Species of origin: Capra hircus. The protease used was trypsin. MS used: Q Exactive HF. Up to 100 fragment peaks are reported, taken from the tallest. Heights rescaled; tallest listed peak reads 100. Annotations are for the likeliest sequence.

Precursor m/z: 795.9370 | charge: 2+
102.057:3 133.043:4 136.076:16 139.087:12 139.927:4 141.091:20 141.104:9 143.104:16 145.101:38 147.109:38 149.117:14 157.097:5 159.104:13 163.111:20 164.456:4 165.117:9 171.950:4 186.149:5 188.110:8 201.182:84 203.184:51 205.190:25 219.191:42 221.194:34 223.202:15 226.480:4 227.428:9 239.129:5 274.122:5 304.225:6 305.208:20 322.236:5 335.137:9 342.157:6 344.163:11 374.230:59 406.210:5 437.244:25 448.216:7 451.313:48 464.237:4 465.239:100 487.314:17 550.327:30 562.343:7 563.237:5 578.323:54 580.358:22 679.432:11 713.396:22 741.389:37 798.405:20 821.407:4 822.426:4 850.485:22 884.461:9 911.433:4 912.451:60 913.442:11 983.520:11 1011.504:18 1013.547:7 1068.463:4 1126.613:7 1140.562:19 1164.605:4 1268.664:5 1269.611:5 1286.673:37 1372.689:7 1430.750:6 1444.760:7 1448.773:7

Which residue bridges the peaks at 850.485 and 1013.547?
Gap of 163.062 observed, consistent with residue mass 163.063 for tyrosine (Y).

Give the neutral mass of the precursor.
1589.859 Da, where the mass equals 2 times (m/z − 1.00728).

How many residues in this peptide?
8 amino acid residues.

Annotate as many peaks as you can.
y1+ (451.313) | y2+ (580.358) | y3+ (679.432) | y5+ (850.485) | y6+ (1013.547) | y7+ (1126.613) | b1+ (465.239) | b2+ (578.323) | b3+ (741.389) | b4+ (798.405) | b5+ (912.451) | b6+ (1011.504) | b7+ (1140.562) | y2-H2O+ (562.343) | a1+ (437.244) | a2+ (550.327) | a3+ (713.396) | a6+ (983.520) | int(LYGN) (448.216) | C(cam) immonium (133.043) | Y immonium (136.076) | cleaved tag (305.208)

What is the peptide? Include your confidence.
[iTRAQ8plex]-C[Carbamidomethyl]LYGNVEK[iTRAQ8plex]
Estimated confidence: secure, 99%

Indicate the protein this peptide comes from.
Heteroous nuclear ribonucleoprotein L (HNRNPL, A0A452FHY4), residues 431 to 438.